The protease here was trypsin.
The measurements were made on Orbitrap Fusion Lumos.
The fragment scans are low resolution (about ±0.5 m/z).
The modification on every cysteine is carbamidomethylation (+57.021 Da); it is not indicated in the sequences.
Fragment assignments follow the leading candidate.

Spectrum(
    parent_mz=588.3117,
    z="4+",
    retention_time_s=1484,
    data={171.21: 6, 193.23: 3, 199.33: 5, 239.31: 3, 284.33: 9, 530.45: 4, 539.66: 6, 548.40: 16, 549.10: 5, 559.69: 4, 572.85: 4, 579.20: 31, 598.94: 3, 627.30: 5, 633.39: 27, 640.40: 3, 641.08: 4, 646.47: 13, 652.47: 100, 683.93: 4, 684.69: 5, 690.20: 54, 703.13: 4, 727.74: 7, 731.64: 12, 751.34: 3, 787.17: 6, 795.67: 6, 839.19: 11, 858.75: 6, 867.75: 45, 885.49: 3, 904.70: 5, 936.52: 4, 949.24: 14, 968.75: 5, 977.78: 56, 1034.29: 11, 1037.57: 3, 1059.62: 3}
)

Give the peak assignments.
1059.62: y10, 530.45: y10(2+), 598.94: y11(2+) +H, 703.13: y13(2+) +HA, 731.64: y14(2+) +G, 839.19: y16(2+) +SQ, 867.75: y17(2+) +G, 949.24: y18(2+) +Y, 633.39: y18(3+), 977.78: y19(2+) +G, 652.47: y19(3+), 1034.29: y20(2+) +I, 171.21: b2 +VA, 284.33: b3 +I, 646.47: b13(2+) or a7

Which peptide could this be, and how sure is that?
VAIIGYGSQGHAHANNLKESGVK
P(correct): 99%
Not ruled out: none in contention

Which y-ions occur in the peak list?
y10, y11, y13, y14, y16, y17, y18, y19 and y20.

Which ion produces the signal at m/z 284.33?
m/z 284.33 is due to b3, that is, the first 3 residues (VAI), charge 1+.

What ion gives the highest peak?
Identity of m/z 652.47: y19(3+) - the last 19 residues (GYGSQGHAHANNLKESGVK), charge 3+.